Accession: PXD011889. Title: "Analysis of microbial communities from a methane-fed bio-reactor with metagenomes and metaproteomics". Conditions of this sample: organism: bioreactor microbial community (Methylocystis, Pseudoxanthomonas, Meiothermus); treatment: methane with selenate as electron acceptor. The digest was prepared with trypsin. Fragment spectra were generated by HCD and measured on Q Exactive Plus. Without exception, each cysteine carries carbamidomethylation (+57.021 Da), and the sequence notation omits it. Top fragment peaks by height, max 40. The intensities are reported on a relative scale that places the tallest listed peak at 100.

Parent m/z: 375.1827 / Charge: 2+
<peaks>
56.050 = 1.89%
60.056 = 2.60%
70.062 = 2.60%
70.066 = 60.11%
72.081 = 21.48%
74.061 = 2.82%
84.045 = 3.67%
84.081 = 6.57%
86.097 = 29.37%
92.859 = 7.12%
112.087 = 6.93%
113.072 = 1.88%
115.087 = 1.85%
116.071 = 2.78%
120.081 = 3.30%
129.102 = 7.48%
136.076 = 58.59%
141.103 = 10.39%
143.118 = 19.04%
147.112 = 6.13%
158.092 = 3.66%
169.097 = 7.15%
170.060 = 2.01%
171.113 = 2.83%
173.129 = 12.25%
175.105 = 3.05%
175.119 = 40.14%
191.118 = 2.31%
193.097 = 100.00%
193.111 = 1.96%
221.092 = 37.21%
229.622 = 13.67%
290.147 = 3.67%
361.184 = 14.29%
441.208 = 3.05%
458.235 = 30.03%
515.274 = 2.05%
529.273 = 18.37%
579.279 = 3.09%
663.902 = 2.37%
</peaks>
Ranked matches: {"GYAPADR": "98%"}
Molecular formula: C32H48N10O11
Monoisotopic mass: 748.3504 Da
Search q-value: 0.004
Source protein: DNA-directed RNA polymerase subunit alpha (rpoA, A0ABX6EL25)
Residues: 154-160
Measured neutral mass: 748.351 Da
Residues the ladder does not order: G1-Y2
What each peak is: 193.097 a2; 70.066 immonium P; 136.076 immonium Y; 175.119 y1; 221.092 b2; 458.235 y4; 529.273 y5; 361.184 y3; 229.622 y4^2; 141.103 AP-28 internal; 169.097 AP internal; 112.087 immonium R-17; 290.147 y2; 158.092 y1-17; 441.208 y4-17